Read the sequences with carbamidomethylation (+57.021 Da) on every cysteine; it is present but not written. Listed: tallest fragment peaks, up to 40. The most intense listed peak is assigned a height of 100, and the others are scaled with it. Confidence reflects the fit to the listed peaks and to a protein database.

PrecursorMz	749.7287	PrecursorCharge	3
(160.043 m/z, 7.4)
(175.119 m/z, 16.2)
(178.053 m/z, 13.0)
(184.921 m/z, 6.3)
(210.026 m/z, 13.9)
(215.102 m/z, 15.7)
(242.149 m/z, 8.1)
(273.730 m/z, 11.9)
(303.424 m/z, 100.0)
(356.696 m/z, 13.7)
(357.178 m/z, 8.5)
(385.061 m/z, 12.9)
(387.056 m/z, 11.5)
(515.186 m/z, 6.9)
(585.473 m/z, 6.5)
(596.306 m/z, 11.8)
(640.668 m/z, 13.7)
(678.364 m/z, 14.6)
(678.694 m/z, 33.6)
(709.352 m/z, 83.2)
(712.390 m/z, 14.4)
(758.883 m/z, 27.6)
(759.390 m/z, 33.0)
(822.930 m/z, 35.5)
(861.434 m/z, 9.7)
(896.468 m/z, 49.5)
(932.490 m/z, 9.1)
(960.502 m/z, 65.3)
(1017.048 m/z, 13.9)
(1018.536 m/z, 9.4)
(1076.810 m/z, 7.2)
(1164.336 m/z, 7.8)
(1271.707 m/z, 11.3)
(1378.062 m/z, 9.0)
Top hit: VDLGAFKVPEHLNDAYFRR
Posterior probability: 99%
Modifications: none
Elemental formula: C103H155N29O28
Matched intensity: 64%
Bonds covered: 9 of 18
Source protein: Large ribosomal subunit protein eL6 (Dvir\GJ24129, B4M101)
Location: 171-189
Taxon: Drosophila virilis
Order not fixed by the main ion series: V1-D2, G4-A5, P9-E10, H11-D14, A15-R18
Ion assignments:
175.119  y1
215.102  b2
242.149  int LGA
356.696  y5(2+)
357.178  int DLGA
596.306  y9(2+)
640.668  y16(3+)
678.364  y17(3+)
678.694  y17(3+) iso1
709.352  y11(2+)
712.390  y5
758.883  y12(2+)
759.390  b14-H2O(2+)
822.930  y13(2+)
896.468  y14(2+)
960.502  y16(2+)
1017.048  y17(2+)

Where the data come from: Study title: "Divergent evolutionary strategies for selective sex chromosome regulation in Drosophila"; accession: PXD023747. organism=Drosophila virilis. Recorded for this sample: treatment: FLAG-only control pull-down; extract: anti-FLAG affinity purification, on-bead tryptic digest. Proteins were cut into peptides with trypsin. The spectra come from Q Exactive HF, and fragmentation was by HCD.